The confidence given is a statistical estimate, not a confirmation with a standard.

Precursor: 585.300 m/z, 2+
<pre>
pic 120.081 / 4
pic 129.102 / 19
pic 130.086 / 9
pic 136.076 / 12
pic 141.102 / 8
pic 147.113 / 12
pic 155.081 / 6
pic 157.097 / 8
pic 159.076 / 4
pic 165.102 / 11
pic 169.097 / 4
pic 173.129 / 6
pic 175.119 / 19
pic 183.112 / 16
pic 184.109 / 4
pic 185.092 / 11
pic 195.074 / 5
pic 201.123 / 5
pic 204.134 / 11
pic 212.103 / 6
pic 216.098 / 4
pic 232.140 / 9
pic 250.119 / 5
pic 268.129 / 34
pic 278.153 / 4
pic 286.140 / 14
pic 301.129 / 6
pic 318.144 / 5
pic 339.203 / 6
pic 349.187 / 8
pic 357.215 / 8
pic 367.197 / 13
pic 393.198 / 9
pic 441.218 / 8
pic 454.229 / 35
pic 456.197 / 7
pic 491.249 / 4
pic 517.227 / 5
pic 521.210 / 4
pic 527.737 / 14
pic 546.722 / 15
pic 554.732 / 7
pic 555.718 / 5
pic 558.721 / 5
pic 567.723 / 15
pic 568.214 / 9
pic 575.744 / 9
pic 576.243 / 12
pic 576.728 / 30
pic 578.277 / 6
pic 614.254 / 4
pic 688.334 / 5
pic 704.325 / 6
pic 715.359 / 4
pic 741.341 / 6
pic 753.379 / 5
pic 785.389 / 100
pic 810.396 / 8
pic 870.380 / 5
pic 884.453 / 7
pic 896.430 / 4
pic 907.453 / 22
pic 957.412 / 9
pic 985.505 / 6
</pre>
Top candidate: SPTVPSQNPSR
Estimated confidence: 99%
PTMs: none; Formula: C48H80N16O18; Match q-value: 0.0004; Order not shown by the fragments: S1-P2, S6-S10
Peak identities:
<pre>
pic 120.081 / 4 <?>
pic 129.102 / 19 <?>
pic 130.086 / 9 <?>
pic 136.076 / 12 <?>
pic 141.102 / 8 <?>
pic 147.113 / 12 <?>
pic 155.081 / 6 <?>
pic 157.097 / 8 <a2>
pic 159.076 / 4 <?>
pic 165.102 / 11 <?>
pic 169.097 / 4 <?>
pic 173.129 / 6 <?>
pic 175.119 / 19 <y1>
pic 183.112 / 16 <?>
pic 184.109 / 4 <?>
pic 185.092 / 11 <b2>
pic 195.074 / 5 <?>
pic 201.123 / 5 <?>
pic 204.134 / 11 <?>
pic 212.103 / 6 <?>
pic 216.098 / 4 <?>
pic 232.140 / 9 <?>
pic 250.119 / 5 <?>
pic 268.129 / 34 <b3-H2O>
pic 278.153 / 4 <?>
pic 286.140 / 14 <b3>
pic 301.129 / 6 <?>
pic 318.144 / 5 <?>
pic 339.203 / 6 <?>
pic 349.187 / 8 <?>
pic 357.215 / 8 <?>
pic 367.197 / 13 <b4-H2O>
pic 393.198 / 9 <y7++>
pic 441.218 / 8 <?>
pic 454.229 / 35 <?>
pic 456.197 / 7 <?>
pic 491.249 / 4 <?>
pic 517.227 / 5 <?>
pic 521.210 / 4 <?>
pic 527.737 / 14 <?>
pic 546.722 / 15 <?>
pic 554.732 / 7 <?>
pic 555.718 / 5 <?>
pic 558.721 / 5 <?>
pic 567.723 / 15 <?>
pic 568.214 / 9 <?>
pic 575.744 / 9 <?>
pic 576.243 / 12 <?>
pic 576.728 / 30 <?>
pic 578.277 / 6 <?>
pic 614.254 / 4 <?>
pic 688.334 / 5 <y6>
pic 704.325 / 6 <?>
pic 715.359 / 4 <?>
pic 741.341 / 6 <?>
pic 753.379 / 5 <?>
pic 785.389 / 100 <y7>
pic 810.396 / 8 <?>
pic 870.380 / 5 <?>
pic 884.453 / 7 <y8>
pic 896.430 / 4 <?>
pic 907.453 / 22 <?>
pic 957.412 / 9 <?>
pic 985.505 / 6 <y9>
</pre>

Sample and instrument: The origin of the sample is Homo sapiens. The protease used was trypsin. How were the spectra acquired? On Q Exactive HF, using HCD.